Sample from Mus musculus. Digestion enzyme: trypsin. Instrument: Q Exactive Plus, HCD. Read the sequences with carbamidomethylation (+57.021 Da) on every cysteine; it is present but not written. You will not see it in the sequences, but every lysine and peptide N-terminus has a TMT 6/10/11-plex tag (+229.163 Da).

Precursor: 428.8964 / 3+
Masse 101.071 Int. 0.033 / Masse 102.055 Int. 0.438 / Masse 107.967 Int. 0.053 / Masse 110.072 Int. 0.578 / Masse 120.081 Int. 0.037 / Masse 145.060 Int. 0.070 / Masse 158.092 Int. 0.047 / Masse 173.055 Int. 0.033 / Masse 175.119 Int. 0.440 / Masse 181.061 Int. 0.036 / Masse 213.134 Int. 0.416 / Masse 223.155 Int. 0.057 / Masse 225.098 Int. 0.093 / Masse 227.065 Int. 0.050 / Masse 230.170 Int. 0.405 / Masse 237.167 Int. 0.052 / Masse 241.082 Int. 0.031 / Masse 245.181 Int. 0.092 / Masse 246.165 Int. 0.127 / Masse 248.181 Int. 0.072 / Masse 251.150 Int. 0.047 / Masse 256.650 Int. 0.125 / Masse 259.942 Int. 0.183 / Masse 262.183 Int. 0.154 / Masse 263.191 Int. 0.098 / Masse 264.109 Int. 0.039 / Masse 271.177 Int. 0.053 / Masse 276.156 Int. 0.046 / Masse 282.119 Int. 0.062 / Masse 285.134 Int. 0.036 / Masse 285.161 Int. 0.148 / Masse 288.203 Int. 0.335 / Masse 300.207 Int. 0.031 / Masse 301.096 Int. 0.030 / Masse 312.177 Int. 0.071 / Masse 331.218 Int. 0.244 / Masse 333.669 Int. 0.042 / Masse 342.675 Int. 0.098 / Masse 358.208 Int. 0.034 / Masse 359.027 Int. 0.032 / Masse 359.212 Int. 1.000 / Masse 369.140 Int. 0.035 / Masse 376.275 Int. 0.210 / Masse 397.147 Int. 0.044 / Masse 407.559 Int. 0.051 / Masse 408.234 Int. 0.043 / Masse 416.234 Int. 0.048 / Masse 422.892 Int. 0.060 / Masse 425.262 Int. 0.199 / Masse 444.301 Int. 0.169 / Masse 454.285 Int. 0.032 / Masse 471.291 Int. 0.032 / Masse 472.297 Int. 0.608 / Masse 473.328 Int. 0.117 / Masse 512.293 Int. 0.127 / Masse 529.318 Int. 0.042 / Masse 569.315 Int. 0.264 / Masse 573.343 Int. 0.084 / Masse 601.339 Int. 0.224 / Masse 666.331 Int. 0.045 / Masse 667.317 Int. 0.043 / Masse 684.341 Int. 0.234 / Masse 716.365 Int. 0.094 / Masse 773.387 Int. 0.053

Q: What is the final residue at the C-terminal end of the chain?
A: Arginine, R.

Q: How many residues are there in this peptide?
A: Residues: 11.

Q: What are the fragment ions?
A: 175.119 = y1, 312.177 = y2, 512.293 = y4, 256.650 = y4(2+), 569.315 = y5, 285.161 = y5(2+), 684.341 = y6, 342.675 = y6(2+), 158.092 = y1-NH3, 276.156 = y5-H2O(2+), 666.331 = y6-H2O, 667.317 = y6-NH3, 333.669 = y6-H2O(2+), 422.892 = precursor-H2O(3+), 110.072 = imm(H), 230.170 = cleaved tag

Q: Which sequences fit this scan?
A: AAAGTDGLSHR (highly likely)

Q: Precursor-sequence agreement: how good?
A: The error is -8.7 ppm, given a calculated m/z of 428.9001.

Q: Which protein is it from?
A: Isoform 2 of Zinc finger protein 618 (Znf618, Q80YY7-2), residues 303 to 313 (other genes whose proteins hold it: 1).

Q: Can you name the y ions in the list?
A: y1, y2, y4, y5 and y6.